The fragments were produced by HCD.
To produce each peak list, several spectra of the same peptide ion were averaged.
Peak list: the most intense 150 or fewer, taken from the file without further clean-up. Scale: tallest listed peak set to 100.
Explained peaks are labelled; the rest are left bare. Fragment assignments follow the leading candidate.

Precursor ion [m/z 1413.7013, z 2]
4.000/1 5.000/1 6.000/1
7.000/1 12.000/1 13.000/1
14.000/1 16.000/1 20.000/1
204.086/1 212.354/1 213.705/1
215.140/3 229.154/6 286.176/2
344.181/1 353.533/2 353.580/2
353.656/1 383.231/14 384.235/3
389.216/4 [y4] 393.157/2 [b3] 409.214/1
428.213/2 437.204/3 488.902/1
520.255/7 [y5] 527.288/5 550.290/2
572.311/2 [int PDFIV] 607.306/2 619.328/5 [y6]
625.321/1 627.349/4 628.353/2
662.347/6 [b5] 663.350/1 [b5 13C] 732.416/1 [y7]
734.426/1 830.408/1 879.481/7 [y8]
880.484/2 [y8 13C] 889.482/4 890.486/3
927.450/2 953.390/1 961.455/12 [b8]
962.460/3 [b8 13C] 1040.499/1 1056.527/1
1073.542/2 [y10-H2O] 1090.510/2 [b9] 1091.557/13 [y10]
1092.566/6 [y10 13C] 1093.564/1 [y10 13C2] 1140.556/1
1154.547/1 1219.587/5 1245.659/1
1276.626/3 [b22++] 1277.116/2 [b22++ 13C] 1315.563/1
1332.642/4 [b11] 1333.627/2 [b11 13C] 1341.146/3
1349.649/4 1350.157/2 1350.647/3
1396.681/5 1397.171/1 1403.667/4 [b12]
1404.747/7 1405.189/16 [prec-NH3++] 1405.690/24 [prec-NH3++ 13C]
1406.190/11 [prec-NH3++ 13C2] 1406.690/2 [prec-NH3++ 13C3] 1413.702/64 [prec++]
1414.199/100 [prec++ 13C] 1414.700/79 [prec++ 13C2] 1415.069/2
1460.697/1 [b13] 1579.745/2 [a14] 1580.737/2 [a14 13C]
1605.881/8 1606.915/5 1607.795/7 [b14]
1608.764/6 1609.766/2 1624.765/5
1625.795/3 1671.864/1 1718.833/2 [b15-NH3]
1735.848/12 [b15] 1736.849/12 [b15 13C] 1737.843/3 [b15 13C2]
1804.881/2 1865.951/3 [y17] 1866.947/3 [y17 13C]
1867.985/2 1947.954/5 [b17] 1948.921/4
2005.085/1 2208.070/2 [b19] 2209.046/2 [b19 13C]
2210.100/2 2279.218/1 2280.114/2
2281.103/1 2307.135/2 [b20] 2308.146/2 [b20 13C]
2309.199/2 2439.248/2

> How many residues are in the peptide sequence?
Number of residues: 25.

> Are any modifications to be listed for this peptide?
No modification to report.

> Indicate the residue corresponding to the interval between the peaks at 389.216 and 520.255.
A difference of 131.039 is observed; it matches methionine (M), residue mass 131.040.

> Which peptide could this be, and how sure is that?
NMFIRPSDEELAGFKPDFIVMNGAK (confidence 99%)

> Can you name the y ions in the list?
y4, y5, y6, y7, y8, y10 and y17.

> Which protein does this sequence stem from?
Phosphoenolpyruvate carboxykinase (ATP) (pckA, P22259), residues 150 to 174.

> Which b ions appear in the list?
b3, b5, b8, b9, b11, b12, b13, b14, b15, b17, b19, b20 and b22.

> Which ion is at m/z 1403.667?
The ion observed at m/z 1403.667 is b12. It represents the first 12 residues (NMFIRPSDEELA), charge 1+.